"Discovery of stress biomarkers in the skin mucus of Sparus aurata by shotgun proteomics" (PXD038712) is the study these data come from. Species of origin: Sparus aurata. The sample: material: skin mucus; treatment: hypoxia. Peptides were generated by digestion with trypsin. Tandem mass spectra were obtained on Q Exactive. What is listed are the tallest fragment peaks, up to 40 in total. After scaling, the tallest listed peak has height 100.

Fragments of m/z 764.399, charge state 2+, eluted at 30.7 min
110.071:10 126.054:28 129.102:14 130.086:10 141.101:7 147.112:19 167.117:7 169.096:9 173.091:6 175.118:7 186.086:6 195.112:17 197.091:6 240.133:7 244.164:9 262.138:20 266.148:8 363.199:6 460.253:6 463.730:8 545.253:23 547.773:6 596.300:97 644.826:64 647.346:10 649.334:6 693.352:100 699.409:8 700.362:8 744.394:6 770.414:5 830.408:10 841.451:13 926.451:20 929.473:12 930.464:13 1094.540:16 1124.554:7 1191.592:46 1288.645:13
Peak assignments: 129.102 -> y1-H2O | 130.086 -> y1-NH3 | 141.101 -> internal-AP-CO | 147.112 -> y1 | 167.117 -> internal-PP-CO | 169.096 -> internal-AP | 195.112 -> internal-PP | 240.133 -> b3 | 262.138 -> y2 | 266.148 -> internal-APP | 363.199 -> internal-APPP | 460.253 -> internal-PPPPA | 463.730 -> y10 2+ | 545.253 -> y5 | 547.773 -> y12 2+ | 596.300 -> y13 2+ | 644.826 -> y14 2+ | 693.352 -> y15 2+ | 770.414 -> b9 | 841.451 -> b10 | 926.451 -> y10 | 1094.540 -> y12 | 1191.592 -> y13 | 1288.645 -> y14
Interpretation: AAPPPPAPAAAAPADDK
Assignment confidence: 0.99
Runners-up: -
Theoretical neutral mass: 1526.7729 Da
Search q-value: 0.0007
From protein: Keratin, type I cytoskeletal 18-like (LOC115577206, A0A671WW90)
Neutral mass: 1526.783 Da
Peptide ends: one end was not made by the enzyme